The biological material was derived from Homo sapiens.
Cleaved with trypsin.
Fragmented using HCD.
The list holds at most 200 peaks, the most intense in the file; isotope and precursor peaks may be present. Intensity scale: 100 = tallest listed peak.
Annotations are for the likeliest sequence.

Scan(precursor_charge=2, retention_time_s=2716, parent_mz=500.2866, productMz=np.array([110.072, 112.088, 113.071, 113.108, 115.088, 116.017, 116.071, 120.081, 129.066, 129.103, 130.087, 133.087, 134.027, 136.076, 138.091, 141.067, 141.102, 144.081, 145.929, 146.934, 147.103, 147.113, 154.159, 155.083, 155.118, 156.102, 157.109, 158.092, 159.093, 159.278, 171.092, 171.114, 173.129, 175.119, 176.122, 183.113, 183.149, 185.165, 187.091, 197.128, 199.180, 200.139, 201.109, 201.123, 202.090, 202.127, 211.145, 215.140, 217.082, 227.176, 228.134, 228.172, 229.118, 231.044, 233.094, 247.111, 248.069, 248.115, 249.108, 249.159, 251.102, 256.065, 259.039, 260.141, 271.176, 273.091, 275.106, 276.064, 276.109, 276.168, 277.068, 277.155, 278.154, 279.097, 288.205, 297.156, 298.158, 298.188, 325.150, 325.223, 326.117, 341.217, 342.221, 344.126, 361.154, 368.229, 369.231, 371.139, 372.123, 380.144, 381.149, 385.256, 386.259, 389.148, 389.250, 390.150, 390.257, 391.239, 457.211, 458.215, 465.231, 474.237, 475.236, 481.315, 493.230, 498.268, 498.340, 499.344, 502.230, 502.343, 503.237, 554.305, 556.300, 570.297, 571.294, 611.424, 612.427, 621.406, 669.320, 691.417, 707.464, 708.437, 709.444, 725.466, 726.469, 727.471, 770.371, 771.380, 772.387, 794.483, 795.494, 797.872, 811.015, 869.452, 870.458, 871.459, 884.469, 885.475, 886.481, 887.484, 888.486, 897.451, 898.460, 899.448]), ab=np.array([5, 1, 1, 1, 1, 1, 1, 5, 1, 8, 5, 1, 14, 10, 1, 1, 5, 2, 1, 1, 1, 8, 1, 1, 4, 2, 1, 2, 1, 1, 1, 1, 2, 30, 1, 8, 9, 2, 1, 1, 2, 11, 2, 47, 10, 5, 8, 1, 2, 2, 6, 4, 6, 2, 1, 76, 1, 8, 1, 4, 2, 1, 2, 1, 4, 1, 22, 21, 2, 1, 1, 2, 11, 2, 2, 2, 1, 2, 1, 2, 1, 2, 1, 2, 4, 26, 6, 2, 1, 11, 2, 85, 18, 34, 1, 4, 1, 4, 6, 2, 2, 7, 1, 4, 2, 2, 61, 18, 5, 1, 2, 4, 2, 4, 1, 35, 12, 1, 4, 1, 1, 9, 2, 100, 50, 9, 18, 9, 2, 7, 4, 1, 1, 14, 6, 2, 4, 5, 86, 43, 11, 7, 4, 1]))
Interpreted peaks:
ion	m/z
y1	175.119
y2	288.205
y3	385.256
y4	498.340
y5	611.424
y7	886.481
b3	389.148
b4	502.230
y1-H2O	157.109
y1-NH3	158.092
y2-NH3	271.176
y3-NH3	368.229
y4-NH3	481.315
y7-NH3	869.452
b3-H2O	371.139
b3-NH3	372.123
a3	361.154
a4	474.237
int LP-CO	183.149
int LL-CO	199.180
int N(+0.98)L-CO	201.123
int LP	211.145
int LL	227.176
int N(+0.98)L	229.118
int C(+57.02)N(+0.98)-CO	248.069
int C(+57.02)N(+0.98)	276.064
R-NH3 immonium	112.088
y1 iso1	176.122
int N(+0.98)L-CO iso1	202.127
int C(+57.02)N(+0.98) iso1	277.068
y3-NH3 iso1	369.231
y3 iso1	386.259
b3 iso1	390.150
a4 iso1	475.236
y4 iso1	499.344
b4 iso1	503.237
y5 iso1	612.427
y7-NH3 iso1	870.458
y7-NH3 iso2	871.459
y7 iso1	887.484
y7 iso2	888.486
Proposed sequence: IC(+57.02)N(+0.98)LLPIR 99%
Mods: carbamidomethylation on C2 and deamidation on N3; Chemical formula: C44H78N12O12S; Theoretical neutral mass: 998.5583 Da; Explained intensity: 52%; Bonds covered: 6 of 7